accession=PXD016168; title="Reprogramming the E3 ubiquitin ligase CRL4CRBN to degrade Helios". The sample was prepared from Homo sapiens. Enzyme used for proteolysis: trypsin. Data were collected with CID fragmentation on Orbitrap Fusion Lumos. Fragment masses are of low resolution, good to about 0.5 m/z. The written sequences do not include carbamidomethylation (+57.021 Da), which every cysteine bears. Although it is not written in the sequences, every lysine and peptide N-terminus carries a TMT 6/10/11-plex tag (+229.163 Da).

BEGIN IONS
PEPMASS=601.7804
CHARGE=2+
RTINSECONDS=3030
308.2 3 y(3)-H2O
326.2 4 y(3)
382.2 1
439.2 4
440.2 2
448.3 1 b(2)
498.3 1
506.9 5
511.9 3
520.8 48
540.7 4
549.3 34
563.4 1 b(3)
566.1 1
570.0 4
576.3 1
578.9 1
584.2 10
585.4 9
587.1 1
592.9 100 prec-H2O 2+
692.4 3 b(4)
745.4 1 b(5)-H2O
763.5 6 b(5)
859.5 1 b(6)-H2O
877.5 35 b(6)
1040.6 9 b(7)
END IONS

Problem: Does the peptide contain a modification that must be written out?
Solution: No, none to report.

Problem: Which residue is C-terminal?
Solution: Serine [S].

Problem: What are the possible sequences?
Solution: {"AFDEANYGS": "99%"}

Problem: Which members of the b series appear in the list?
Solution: b2, b3, b4, b5, b6 and b7.

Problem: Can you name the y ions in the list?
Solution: y3.